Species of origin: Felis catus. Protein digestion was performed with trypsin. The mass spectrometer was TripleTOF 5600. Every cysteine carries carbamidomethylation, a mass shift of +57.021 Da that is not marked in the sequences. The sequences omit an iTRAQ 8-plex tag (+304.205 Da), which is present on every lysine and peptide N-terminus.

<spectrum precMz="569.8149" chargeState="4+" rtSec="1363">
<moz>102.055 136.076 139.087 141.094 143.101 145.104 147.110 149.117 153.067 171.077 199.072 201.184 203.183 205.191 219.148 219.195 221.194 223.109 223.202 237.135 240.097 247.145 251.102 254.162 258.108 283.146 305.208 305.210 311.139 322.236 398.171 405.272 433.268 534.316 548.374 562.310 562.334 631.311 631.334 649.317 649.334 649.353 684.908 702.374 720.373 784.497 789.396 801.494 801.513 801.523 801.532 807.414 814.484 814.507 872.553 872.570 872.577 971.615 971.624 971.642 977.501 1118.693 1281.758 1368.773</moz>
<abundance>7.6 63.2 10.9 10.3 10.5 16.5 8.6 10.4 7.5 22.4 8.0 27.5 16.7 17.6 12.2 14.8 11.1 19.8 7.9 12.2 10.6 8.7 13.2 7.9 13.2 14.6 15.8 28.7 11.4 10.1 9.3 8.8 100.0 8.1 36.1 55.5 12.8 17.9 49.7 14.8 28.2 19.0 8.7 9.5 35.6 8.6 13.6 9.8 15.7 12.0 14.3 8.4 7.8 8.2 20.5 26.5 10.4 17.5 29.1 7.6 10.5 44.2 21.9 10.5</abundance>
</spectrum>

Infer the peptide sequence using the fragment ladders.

For the precursor at m/z 569.8149 in charge state 4+, the neutral mass is 2275.230 Da.

Series: y; read from: C-terminus; start: water plus a proton (19.018):
y2 548.374: +529.356 = a gap that fits K(+304.21) + P (order open)
y4 801.523: +253.149 = a gap that fits P + R (order open)
y5 872.570: +71.047 = A
y6 971.624: +99.054 = V
y7 1118.693: +147.069 = F
y8 1281.758: +163.065 = Y
y9 1368.773: +87.015 = S
Remainder from the last y ion to MH+: 907.46 = unidentified residues

b ladder, read from the N-terminal end, beginning with a proton (1.007):
b1 433.268: +432.261 = Q with the terminal +304.21
b2 562.310: +129.042 = E
b3 649.353: +87.043 = S
b4 720.373: +71.020 = A
b5 807.414: +87.041 = S

Between the cleavages of b 807.414 and y 1368.773, by the precursor mass: 101.06 = T

From these steps alone: QESASTSYFVA[gap 253.149][gap 529.356].

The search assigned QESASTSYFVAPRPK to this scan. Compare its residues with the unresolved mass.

PR weighs 253.154, for the gap of 253.149.
PK[iTRAQ8plex] weighs 529.353, for the gap of 529.356.
The whole peptide comes to 2275.242 Da, against 2275.230 measured.

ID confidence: 99%
What each peak is: 548.374 = y2, 801.523 = y4, 872.570 = y5, 971.624 = y6, 1118.693 = y7, 1281.758 = y8, 1368.773 = y9, 684.908 = y9 2+, 433.268 = b1, 562.310 = b2, 649.353 = b3, 720.373 = b4, 807.414 = b5, 784.497 = y4-NH3, 631.334 = b3-H2O, 702.374 = b4-H2O, 789.396 = b5-H2O, 977.501 = b7-H2O, 405.272 = a1, 534.316 = a2, 219.148 = internal FV-CO, 223.109 = internal SY-CO, 247.145 = internal FV, 251.102 = internal SY, 254.162 = internal PR, 311.139 = internal YF, 398.171 = internal SYF, 102.055 = imm. E, 136.076 = imm. Y, 305.210 = intact tag